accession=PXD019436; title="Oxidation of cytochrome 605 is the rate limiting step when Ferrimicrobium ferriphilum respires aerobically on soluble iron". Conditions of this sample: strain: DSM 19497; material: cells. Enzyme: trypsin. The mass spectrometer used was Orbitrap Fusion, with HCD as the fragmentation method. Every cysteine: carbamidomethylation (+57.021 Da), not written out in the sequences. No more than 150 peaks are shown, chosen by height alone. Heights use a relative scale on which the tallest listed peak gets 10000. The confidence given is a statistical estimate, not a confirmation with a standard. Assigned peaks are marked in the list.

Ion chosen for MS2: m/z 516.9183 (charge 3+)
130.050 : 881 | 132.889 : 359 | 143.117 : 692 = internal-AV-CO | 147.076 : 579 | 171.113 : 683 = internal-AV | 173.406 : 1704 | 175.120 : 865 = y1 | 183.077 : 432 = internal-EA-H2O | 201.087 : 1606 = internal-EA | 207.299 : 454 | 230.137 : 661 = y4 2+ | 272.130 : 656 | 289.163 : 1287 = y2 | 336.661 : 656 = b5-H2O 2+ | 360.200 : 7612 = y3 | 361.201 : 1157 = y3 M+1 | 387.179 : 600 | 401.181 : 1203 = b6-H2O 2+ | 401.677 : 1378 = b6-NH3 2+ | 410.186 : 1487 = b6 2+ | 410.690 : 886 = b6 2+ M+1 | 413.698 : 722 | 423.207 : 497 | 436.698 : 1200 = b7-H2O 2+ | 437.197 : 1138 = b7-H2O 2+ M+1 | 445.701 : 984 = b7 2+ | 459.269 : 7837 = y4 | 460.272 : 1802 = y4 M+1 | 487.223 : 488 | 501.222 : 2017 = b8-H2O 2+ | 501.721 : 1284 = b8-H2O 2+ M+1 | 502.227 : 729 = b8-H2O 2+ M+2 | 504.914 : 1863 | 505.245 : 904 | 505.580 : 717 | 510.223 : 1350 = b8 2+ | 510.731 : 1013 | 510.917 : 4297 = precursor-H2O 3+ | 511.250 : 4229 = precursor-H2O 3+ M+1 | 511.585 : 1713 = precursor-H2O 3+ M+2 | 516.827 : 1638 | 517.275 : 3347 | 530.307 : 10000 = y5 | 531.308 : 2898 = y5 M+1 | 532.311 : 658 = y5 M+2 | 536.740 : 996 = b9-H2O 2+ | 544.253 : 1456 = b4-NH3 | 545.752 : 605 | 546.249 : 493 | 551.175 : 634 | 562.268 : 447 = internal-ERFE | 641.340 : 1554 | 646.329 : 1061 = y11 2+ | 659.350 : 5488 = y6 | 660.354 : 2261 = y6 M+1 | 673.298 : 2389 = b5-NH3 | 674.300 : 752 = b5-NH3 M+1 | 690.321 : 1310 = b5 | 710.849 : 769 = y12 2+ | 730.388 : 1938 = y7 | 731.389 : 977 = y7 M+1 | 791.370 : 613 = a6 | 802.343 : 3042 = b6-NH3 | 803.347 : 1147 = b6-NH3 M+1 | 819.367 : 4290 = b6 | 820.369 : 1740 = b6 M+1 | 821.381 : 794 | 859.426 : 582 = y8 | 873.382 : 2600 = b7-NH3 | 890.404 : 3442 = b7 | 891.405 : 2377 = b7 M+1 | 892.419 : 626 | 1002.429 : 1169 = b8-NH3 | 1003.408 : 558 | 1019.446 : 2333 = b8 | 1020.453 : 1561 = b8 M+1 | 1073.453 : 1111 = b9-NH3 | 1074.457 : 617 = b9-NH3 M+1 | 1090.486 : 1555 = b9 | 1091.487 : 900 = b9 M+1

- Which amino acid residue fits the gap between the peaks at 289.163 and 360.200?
  Spacing 71.037 -> alanine (A), residue mass 71.037.

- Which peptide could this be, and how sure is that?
  QERFEEAQ[Deamidated]AVANR
Match confidence: 0.99

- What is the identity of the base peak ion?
  At m/z 530.307: y5, corresponding to the last 5 residues (AVANR), charge 1+.

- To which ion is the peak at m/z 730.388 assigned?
  The annotation at m/z 730.388 is y7, which stands for the last 7 residues (AQAVANR), charge 1+.

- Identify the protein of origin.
  SPBc2 prophage-derived glycosyltransferase SunS (sunS1, A0A0D8FWE2), residues 357 to 369.